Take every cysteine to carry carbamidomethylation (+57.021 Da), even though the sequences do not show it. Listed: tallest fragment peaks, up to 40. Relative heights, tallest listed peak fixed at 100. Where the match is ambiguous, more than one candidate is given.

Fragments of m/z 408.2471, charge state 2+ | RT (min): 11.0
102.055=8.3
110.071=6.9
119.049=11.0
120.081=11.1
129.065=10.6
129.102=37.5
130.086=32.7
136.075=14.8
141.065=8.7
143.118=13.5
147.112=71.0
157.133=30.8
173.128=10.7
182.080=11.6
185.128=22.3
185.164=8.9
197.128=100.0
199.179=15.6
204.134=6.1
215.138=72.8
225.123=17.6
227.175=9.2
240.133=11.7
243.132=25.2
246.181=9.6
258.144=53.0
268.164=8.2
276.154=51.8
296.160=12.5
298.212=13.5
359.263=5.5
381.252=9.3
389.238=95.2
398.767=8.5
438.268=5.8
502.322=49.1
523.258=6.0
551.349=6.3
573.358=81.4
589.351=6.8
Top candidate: ELALLEK (0.50); EIALLEK (0.50)
Matched peaks for the first candidate:
| m/z | ion |
|---|---|
| 102.055 | a_1 |
| 129.102 | y_1-H2O |
| 130.086 | y_1-NH3 |
| 147.112 | y_1 |
| 157.133 | internal-LA-CO |
| 185.128 | internal-LA |
| 199.179 | internal-LL-CO |
| 215.138 | a_2 |
| 225.123 | b_2-H2O |
| 227.175 | internal-LL |
| 243.132 | b_2 |
| 258.144 | y_2-H2O |
| 276.154 | y_2 |
| 296.160 | b_3-H2O |
| 298.212 | internal-LAL |
| 389.238 | y_3 |
| 502.322 | y_4 |
| 573.358 | y_5 |

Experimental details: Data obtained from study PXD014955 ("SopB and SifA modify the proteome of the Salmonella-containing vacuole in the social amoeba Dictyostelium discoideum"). Species in the dataset: Dictyostelium discoideum and Salmonella enterica subsp. enterica serovar Typhimurium str. 14028S. Experimental condition: fraction: gel slice 7. The proteins had been digested by trypsin. Precursors were fragmented using HCD; instrument: Q Exactive.